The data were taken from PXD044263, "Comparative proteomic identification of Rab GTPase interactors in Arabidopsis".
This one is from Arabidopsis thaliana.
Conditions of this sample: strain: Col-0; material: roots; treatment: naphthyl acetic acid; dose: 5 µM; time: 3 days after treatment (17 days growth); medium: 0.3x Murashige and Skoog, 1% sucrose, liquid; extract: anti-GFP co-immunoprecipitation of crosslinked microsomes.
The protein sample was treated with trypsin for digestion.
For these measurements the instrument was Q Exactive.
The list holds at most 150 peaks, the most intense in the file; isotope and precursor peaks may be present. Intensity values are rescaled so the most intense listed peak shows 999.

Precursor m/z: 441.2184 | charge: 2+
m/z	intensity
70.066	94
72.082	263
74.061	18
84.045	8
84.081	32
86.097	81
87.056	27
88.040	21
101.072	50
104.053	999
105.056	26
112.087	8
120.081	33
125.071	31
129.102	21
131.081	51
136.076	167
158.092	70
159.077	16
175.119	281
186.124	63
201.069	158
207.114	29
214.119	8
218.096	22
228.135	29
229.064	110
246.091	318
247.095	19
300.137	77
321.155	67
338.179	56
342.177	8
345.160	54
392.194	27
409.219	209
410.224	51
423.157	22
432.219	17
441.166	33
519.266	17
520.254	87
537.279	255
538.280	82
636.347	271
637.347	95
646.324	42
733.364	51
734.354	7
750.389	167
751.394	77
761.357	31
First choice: MNVQAYR (99%)
Modified residues: none; Error: -0.3 ppm; Bonds covered: 6 of 6; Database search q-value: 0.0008; Observed mass: 880.422 Da; Order not shown by the fragments: none
Explained peaks:
104.053: immonium M
246.091: b2
175.119: y1
636.347: y5
72.082: immonium V
537.279: y4
409.219: y3
136.076: immonium Y
750.389: y6
229.064: b2-NH3
637.347: y5 isotope
520.254: y4-NH3
538.280: y4 isotope
751.394: y6 isotope
158.092: y1-NH3
321.155: y2-NH3
186.124: NV-CO internal
338.179: y2
345.160: b3
410.224: y3 isotope
733.364: y6-NH3
101.072: immonium Q
228.135: VQ internal
392.194: y3-NH3
87.056: immonium N
105.056: immonium M isotope
218.096: a2
247.095: b2 isotope
519.266: y4-H2O
342.177: NVQ internal
214.119: NV internal
84.045: immonium Q-NH3
112.087: immonium R-NH3